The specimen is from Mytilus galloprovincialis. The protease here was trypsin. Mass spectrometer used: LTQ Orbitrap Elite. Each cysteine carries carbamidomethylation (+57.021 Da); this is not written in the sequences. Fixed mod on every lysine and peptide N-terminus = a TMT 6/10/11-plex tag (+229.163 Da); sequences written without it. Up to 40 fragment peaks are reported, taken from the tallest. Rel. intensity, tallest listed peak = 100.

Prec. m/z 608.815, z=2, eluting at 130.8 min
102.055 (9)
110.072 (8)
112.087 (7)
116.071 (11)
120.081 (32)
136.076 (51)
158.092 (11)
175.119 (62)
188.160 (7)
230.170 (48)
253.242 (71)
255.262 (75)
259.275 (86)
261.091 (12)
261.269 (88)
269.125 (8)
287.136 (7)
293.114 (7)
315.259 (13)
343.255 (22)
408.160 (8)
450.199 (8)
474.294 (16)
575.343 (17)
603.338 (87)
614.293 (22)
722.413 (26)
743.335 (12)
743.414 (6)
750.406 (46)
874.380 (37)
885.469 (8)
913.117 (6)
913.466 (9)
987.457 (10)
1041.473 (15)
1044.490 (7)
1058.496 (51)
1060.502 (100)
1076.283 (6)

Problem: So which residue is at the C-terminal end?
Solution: Arginine, R.

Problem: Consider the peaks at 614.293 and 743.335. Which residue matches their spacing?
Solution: Delta = 129.042; match: glutamate (E) (residue mass 129.043).

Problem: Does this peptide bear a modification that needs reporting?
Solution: None to report.

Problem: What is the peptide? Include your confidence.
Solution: LMEFYER (prob. 99%)

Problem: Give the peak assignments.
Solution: 102.055 imm. E, 112.087 imm. R-17, 120.081 imm. F, 136.076 imm. Y, 158.092 y1-17, 175.119 y1, 230.170 intact tag, 261.091 int. ME, 287.136 y2-17, 293.114 int. YE, 315.259 a1, 343.255 b1, 408.160 int. MEF, 450.199 y3-17, 474.294 b2, 575.343 a3, 603.338 b3, 614.293 y4, 722.413 a4, 743.335 y5, 750.406 b4, 874.380 y6, 885.469 a5, 913.466 b5

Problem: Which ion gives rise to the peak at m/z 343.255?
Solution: m/z 343.255 is b1: the first residue (L), charge 1+.